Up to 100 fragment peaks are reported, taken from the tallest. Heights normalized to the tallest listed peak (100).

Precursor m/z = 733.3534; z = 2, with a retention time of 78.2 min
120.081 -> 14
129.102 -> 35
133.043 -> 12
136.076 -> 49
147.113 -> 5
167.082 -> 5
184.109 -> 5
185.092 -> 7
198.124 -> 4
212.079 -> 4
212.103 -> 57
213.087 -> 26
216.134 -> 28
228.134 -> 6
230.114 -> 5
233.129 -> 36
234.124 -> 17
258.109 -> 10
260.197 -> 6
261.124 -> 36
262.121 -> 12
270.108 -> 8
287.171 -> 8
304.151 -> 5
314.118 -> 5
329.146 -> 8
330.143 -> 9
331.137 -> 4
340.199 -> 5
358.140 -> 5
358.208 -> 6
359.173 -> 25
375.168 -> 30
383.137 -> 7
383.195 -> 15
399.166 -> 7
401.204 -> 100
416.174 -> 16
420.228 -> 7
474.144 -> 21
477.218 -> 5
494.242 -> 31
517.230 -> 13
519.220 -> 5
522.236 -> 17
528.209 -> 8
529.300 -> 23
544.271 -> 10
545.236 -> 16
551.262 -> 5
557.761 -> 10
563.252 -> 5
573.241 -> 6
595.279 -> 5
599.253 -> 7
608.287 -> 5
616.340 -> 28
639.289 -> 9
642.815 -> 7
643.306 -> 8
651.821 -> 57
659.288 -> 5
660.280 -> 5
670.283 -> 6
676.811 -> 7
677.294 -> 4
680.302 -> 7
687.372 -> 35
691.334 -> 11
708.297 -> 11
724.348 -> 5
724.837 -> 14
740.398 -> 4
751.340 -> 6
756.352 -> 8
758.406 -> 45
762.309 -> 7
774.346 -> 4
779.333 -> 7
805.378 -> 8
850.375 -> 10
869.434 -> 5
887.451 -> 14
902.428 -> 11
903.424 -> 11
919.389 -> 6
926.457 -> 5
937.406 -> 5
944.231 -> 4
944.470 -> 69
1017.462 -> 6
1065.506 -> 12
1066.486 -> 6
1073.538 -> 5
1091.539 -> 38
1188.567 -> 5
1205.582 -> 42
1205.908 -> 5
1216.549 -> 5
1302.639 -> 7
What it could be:
- YPNFGEAASKPDGL: 99%
Molecular formula: C66H96N16O22
Mass error: +2.5 ppm
Share of listed intensity explained: 74%
Cleavages seen: 12 of 13
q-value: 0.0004
Taxon: Danio rerio
Precursor neutral mass: 1464.692 Da
Peak annotations: 120.081 (immonium F) | 136.076 (immonium Y) | 184.109 (internal PN-CO) | 185.092 (internal PD-CO) | 198.124 (internal SK-H2O) | 212.103 (internal PN) | 213.087 (internal PD) | 216.134 (internal SK) | 230.114 (internal AAS) | 233.129 (a2+) | 234.124 (internal NF-CO) | 258.109 (internal GEA) | 261.124 (b2+) | 262.121 (internal NF) | 270.108 (internal PDG) | 287.171 (internal ASK) | 304.151 (y3+) | 329.146 (internal GEAA) | 358.140 (b3-NH3+) | 358.208 (internal AASK) | 359.173 (internal PNF) | 375.168 (b3+) | 383.195 (y4-H2O+) | 401.204 (y4+) | 494.242 (a4+) | 522.236 (b4+) | 529.300 (y5+) | 545.236 (internal PNFGE) | 639.289 (b12++) | 642.815 (y13-H2O++) | 643.306 (y13-NH3++) | 651.821 (y13++) | 659.288 (b13-NH3++) | 680.302 (a6+) | 687.372 (y7+) | 708.297 (b6+) | 724.348 (p-H2O++) | 724.837 (p-NH3++) | 740.398 (y8-H2O+) | 751.340 (a7+) | 758.406 (y8+) | 762.309 (b7-NH3+) | 779.333 (b7+) | 850.375 (b8+) | 869.434 (y9-H2O+) | 887.451 (y9+) | 919.389 (b9-H2O+) | 926.457 (y10-H2O+) | 937.406 (b9+) | 944.470 (y10+) | 1065.506 (b10+) | 1073.538 (y11-H2O+) | 1091.539 (y11+) | 1205.582 (y12+) | 1302.639 (y13+)

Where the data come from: The sample was sourced from Danio rerio. Zebrafish carrying CRISPR knockout alleles of naa80, the actin N-terminal acetyltransferase, were used to test whether Naa80 acetylates actins in vivo. Skeletal muscle, heart and gut from wild-type, heterozygous and homozygous (two allele) adult fish were analysed by shotgun proteomics to read actin N-terminal acetylation status. The sample: material: gut; genotype: wild type. The sample was digested using trypsin. The peptide ions were fragmented by HCD; the mass spectrometer was Orbitrap Exploris 480.